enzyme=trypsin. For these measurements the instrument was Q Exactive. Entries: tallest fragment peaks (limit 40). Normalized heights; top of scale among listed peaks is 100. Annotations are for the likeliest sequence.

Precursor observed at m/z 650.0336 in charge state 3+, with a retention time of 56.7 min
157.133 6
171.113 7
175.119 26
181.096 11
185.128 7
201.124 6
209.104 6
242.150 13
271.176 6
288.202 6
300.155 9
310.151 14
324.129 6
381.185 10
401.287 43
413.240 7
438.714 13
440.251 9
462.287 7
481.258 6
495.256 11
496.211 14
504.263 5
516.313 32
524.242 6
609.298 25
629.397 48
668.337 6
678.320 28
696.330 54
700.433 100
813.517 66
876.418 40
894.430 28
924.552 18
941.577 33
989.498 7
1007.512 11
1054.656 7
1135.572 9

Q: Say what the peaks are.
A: 157.133 -> internal-LA-CO | 175.119 -> y1 | 185.128 -> internal-LA | 201.124 -> internal-LS | 209.104 -> internal-AH | 242.150 -> internal-LQ | 271.176 -> y2-NH3 | 288.202 -> y2 | 300.155 -> internal-ADL | 310.151 -> b3 | 324.129 -> internal-HAD | 381.185 -> b4 | 401.287 -> y3 | 413.240 -> internal-LAID | 438.714 -> b9-H2O²⁺ | 440.251 -> internal-PTLQ | 462.287 -> y8-H2O²⁺ | 495.256 -> b10-H2O²⁺ | 496.211 -> b5 | 504.263 -> b10²⁺ | 516.313 -> y4 | 609.298 -> b6 | 629.397 -> y5 | 668.337 -> a7 | 678.320 -> b7-H2O | 696.330 -> b7 | 700.433 -> y6 | 813.517 -> y7 | 876.418 -> b9-H2O | 894.430 -> b9 | 924.552 -> y8-NH3 | 941.577 -> y8 | 989.498 -> b10-H2O | 1007.512 -> b10 | 1054.656 -> y9 | 1135.572 -> b11

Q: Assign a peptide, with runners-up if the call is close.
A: TAHADLSPTLQLAIDLIR (99%)

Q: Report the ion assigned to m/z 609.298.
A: The peak at m/z 609.298 comes from b6, that is, the first 6 residues (TAHADL), charge 1+.

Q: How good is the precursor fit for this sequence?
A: Expected m/z 650.0336; deviation 0.0 ppm.